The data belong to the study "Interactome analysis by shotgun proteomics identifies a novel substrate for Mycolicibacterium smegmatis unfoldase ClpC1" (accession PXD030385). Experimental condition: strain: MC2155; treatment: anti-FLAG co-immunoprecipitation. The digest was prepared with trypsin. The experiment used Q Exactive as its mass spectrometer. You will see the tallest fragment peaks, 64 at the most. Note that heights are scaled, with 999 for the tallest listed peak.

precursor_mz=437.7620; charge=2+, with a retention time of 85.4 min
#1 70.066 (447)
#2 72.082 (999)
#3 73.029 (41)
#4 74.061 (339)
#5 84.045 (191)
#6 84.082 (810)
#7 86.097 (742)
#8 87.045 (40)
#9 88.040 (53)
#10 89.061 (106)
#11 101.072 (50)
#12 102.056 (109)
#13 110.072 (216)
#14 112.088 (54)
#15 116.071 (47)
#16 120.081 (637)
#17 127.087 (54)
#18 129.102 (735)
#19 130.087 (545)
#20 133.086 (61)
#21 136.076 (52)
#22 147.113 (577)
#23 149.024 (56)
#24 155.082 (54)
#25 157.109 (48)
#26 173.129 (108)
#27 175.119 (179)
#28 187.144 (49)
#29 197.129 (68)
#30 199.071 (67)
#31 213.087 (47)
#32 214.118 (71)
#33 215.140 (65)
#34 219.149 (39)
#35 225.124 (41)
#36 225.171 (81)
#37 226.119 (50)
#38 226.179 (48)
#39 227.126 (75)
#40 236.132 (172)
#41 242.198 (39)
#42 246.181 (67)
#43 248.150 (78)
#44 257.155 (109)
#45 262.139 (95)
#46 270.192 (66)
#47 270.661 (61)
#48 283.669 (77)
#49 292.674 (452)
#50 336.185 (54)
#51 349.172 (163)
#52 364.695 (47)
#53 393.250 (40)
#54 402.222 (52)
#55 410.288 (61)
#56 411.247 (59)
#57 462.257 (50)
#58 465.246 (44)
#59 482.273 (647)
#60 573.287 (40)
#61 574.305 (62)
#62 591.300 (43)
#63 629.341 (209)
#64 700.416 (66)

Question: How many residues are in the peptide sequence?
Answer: A total of 7 residues.

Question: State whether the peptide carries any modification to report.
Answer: No, none.

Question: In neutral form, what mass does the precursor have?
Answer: The m/z less the proton mass (1.00728), all multiplied by 2, is 873.509 Da.

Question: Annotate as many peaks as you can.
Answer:
y_1: 147.11
y_2: 246.18
y_3: 393.25
b_2: 270.19
b_4: 482.27
b_5: 629.34
y_1-H2O: 129.10
y_1-NH3: 130.09
b_4-NH3: 465.25
a_2: 242.20
internal PD: 213.09
imm. P: 70.07
imm. V: 72.08
imm. K-NH3: 84.08
imm. L/I: 86.10
imm. D: 88.04
imm. R-NH3: 112.09
imm. F: 120.08

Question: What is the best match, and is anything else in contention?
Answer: RIPDFVK (90%)

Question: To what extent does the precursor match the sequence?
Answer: Theory gives m/z 437.7609; the error is then +2.5 ppm.